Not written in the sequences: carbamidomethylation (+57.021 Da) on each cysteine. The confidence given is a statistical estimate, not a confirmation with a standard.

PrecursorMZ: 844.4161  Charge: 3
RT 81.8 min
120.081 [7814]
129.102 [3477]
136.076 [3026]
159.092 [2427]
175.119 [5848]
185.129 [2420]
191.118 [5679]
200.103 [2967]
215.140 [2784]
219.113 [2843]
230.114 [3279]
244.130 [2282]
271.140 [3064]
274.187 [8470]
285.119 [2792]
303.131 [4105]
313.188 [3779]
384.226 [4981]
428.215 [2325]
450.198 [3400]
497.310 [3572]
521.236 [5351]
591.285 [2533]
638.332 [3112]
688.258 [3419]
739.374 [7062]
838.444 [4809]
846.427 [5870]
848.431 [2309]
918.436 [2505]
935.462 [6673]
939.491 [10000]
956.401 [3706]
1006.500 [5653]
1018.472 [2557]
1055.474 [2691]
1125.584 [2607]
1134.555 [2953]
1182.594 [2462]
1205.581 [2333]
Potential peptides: {"IAQALPGMEGTDAAAQASSQMIDVR": "high, 90%"}
Calculated monoisotopic mass: 2530.2156 Da
Share of listed intensity explained: 37%
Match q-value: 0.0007
Order not fixed by the main ion series: I1-A2, P6-A15, S19-D23
Peak identities: 175.119: y1, 185.129: b2, 271.140: int(AQA), 274.187: y2, 285.119: int(SSQ-H2O), 303.131: int(SSQ), 313.188: b3, 384.226: b4, 497.310: b5, 848.431: y7, 918.436: y8-NH3, 935.462: y8, 1006.500: y9, 1134.555: y10

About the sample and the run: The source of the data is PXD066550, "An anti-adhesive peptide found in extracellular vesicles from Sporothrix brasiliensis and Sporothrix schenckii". The sample comes from Sporothrix sp. Extracellular vesicles were isolated from two sporotrichosis agents, Sporothrix brasiliensis and Sporothrix schenckii, grown on solid medium, and their protein cargo was characterised by label-free proteomics to find shared and species-specific components. Three biological replicates per species were run, mostly in technical duplicate. Digestion of the proteins employed trypsin. Instrument used: Orbitrap Exploris 480. Fragmentation used: HCD.